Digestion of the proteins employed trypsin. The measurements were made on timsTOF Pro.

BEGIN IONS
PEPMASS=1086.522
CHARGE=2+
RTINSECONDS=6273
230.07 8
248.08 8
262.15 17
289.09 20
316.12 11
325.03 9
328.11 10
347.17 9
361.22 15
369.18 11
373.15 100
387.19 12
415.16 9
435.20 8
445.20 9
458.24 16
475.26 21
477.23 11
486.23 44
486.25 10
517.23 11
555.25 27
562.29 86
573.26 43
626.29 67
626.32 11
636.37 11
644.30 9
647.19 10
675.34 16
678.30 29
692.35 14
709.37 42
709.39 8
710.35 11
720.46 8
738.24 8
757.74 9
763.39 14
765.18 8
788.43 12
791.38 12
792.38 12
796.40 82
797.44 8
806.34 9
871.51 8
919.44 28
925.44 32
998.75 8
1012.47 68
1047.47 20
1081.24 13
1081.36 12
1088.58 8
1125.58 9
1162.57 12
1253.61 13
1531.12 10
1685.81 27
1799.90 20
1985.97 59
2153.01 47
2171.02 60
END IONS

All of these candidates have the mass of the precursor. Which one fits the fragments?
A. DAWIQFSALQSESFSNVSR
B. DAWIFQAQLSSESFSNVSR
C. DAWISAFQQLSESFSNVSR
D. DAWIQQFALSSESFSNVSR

C, which is DAWISAFQQLSESFSNVSR.

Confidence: 0.99
What each peak is: y2 (262.15) | y3 (361.22) | b3 (373.15) | y4-17 (458.24) | y4 (475.26) | b4 (486.23) | b5-18 (555.25) | y5 (562.29) | b5 (573.26) | b6-18 (626.29) | b6 (644.30) | y6-17 (692.35) | y6 (709.37) | b7 (791.38) | y7 (796.40) | b8 (919.44) | y8 (925.44) | y9 (1012.47) | b9 (1047.47) | y11 (1253.61) | y16 (1799.90) | y17 (1985.97)